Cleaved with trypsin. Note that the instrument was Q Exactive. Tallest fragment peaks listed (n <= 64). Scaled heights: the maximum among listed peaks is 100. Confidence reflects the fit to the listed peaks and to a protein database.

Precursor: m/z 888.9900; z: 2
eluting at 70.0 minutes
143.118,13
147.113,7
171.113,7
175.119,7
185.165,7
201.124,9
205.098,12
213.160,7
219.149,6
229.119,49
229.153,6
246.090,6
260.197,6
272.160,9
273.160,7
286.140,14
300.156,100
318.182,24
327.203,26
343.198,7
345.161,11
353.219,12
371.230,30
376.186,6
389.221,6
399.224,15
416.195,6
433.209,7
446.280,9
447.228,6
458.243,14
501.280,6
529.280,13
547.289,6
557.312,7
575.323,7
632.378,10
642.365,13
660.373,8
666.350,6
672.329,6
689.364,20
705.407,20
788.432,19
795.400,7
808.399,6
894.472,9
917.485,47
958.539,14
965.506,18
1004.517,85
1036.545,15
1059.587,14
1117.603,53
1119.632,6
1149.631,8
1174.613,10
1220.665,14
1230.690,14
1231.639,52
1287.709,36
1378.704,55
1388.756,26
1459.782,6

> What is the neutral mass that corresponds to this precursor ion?
The calculation (m/z − 1.00728) × 2 returns 1775.965 Da.

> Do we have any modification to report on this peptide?
No modifications to list.

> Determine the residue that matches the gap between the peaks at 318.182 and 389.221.
A difference of 71.039 is observed; it matches alanine (A), residue mass 71.037.

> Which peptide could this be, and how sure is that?
FGLATGLISPDAALFQR
Confidence: near certain

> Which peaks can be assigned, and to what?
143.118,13 ?
147.113,7 ?
171.113,7 ?
175.119,7 y1
185.165,7 ?
201.124,9 ?
205.098,12 b2
213.160,7 ?
219.149,6 ?
229.119,49 ?
229.153,6 ?
246.090,6 ?
260.197,6 ?
272.160,9 internal TGL
273.160,7 ?
286.140,14 ?
300.156,100 ?
318.182,24 b3
327.203,26 ?
343.198,7 internal GLAT
345.161,11 ?
353.219,12 ?
371.230,30 internal GLIS
376.186,6 ?
389.221,6 b4
399.224,15 ?
416.195,6 ?
433.209,7 ?
446.280,9 ?
447.228,6 ?
458.243,14 ?
501.280,6 ?
529.280,13 b6-H2O
547.289,6 b6
557.312,7 ?
575.323,7 ?
632.378,10 a7
642.365,13 b7-H2O
660.373,8 b7
666.350,6 ?
672.329,6 ?
689.364,20 ?
705.407,20 y6
788.432,19 ?
795.400,7 ?
808.399,6 ?
894.472,9 ?
917.485,47 y8
958.539,14 ?
965.506,18 ?
1004.517,85 y9
1036.545,15 ?
1059.587,14 ?
1117.603,53 y10
1119.632,6 ?
1149.631,8 ?
1174.613,10 ?
1220.665,14 ?
1230.690,14 y11
1231.639,52 ?
1287.709,36 y12
1378.704,55 ?
1388.756,26 y13
1459.782,6 y14
Further peaks fit a co-eluting peptide: IVNMVALAAVEAQTHPL (2+), giving b2 (213.160), y2 (229.153), b3 (327.203), b4 (458.243), b5 (557.312), y6 (666.350), y7 (795.400), y8 (894.472), y9 (965.506), y10 (1036.545), y11 (1149.631), y12 (1220.665)